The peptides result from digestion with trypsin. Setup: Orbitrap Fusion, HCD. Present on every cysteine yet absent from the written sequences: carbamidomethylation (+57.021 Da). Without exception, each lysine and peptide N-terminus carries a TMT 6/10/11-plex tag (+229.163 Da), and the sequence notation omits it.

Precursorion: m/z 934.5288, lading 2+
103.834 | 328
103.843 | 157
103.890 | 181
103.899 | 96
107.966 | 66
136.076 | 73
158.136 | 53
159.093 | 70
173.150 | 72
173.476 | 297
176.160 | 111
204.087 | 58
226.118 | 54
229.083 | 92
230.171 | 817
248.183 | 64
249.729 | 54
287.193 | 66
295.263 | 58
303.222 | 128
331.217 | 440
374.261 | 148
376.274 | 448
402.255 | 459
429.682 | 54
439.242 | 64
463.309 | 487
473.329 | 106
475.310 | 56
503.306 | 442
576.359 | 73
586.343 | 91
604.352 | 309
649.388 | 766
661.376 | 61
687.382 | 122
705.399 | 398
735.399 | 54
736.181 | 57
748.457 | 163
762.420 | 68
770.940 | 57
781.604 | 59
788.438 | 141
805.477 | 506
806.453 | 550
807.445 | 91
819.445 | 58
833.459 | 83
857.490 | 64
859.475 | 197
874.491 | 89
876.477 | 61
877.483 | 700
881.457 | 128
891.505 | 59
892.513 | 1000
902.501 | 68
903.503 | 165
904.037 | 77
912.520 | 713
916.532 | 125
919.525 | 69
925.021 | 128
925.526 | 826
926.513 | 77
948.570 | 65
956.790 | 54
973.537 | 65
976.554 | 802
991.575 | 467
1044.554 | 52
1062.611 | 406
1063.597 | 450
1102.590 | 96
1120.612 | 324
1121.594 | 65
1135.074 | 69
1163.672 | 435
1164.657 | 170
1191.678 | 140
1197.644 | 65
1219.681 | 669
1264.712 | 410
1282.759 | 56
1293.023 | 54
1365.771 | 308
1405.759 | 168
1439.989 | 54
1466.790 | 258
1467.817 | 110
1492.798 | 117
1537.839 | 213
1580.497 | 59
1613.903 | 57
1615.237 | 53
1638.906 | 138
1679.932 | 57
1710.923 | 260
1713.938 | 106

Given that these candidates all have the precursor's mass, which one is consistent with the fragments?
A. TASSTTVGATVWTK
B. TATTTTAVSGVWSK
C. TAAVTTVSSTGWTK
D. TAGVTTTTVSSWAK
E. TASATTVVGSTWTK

Choice B, TATTTTAVSGVWSK. Match counts for b and y ions: 9 for A, 26 for B, 6 for C, 8 for D and 9 for E.

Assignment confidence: 99%
Fragment annotation: imm(W) (159.093), intact tag (230.171), a1 (303.222), b1 (331.217), a2 (374.261), y1 (376.274), b2 (402.255), y2 (463.309), a3 (475.310), b3 (503.306), a4 (576.359), b4-H2O (586.343), b4 (604.352), y3 (649.388), b5-H2O (687.382), b5 (705.399), y4 (748.457), b6-H2O (788.438), y5 (805.477), b6 (806.453), b7-H2O (859.475), y6-H2O (874.491), b7 (877.483), y6 (892.513), parent-H2O 2+ (925.526), b8 (976.554), y7 (991.575), y8 (1062.611), b9 (1063.597), b10-H2O (1102.590), b10 (1120.612), y9 (1163.672), a11 (1191.678), b11 (1219.681), y10 (1264.712), y11 (1365.771), b12 (1405.759), y12 (1466.790), b13 (1492.798), y13 (1537.839)